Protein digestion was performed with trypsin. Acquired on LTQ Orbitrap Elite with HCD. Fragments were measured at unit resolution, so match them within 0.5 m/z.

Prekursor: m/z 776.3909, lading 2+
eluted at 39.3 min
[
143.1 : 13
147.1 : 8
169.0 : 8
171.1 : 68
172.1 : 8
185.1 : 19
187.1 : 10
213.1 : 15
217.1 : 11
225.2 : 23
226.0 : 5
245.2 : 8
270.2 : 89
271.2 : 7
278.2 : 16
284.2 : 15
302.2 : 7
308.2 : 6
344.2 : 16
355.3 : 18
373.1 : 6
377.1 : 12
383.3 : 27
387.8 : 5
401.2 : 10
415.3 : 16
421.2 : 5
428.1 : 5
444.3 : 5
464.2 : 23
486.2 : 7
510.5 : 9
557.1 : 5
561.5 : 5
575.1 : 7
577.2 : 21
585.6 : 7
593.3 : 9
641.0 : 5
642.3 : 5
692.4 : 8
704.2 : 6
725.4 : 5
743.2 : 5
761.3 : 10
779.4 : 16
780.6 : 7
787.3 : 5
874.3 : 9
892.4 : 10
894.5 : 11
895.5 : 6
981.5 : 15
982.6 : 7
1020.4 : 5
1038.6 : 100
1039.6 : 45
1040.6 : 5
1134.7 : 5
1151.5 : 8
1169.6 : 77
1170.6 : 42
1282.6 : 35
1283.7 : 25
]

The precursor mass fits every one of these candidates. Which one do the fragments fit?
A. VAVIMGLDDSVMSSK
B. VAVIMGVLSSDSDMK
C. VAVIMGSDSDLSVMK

Answer: C
Matching the b and y ions to the spectrum gives 11 for A, 11 for B and 17 for C.

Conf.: 99%
Annotation: 143.1 (a2) | 147.1 (y1) | 171.1 (b2) | 270.2 (b3) | 278.2 (y2) | 355.3 (a4) | 377.1 (y3) | 383.3 (b4) | 464.2 (y4) | 577.2 (y5) | 692.4 (y6) | 779.4 (y7) | 780.6 (y7 isotope) | 894.5 (y8) | 895.5 (y8 isotope) | 981.5 (y9) | 982.6 (y9 isotope) | 1020.4 (y10-H2O) | 1038.6 (y10) | 1039.6 (y10 isotope) | 1151.5 (y11-H2O) | 1169.6 (y11) | 1170.6 (y11 isotope) | 1282.6 (y12) | 1283.7 (y12 isotope)